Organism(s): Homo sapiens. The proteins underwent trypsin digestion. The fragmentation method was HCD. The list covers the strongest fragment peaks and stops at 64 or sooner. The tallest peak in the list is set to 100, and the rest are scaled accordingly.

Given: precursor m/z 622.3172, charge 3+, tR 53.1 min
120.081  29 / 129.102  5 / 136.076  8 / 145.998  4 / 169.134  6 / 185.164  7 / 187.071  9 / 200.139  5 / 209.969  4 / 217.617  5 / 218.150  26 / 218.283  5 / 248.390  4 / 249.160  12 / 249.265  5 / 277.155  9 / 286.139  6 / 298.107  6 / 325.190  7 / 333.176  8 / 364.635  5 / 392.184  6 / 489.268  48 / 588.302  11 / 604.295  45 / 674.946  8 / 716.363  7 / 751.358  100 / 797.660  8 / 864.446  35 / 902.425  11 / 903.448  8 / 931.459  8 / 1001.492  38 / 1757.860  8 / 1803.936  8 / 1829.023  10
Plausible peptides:
#1 LYDPVQGQ(deam)VLFDGVDAK - medium, 80%
#2 LYDPVQ(deam)GQVLFDGVDAK - very low, 20%
The doubt is over which residue is modified.
Precursor neutral mass: 1863.930 Da
Peak identities for the leading candidate:
751.358	y7+
489.268	y5+
604.295	y6+
1001.492	b9+
864.446	y8+
120.081	Imm-F
218.150	y2+
249.160	a2+
588.302	b5+
902.425	b8+
277.155	b2+
187.071	GQ(deam) internal
136.076	Imm-Y
333.176	y3+
716.363	b6+
392.184	b3+
286.139	GQ(deam)V internal
129.102	y1-H2O+
200.139	y2-H2O+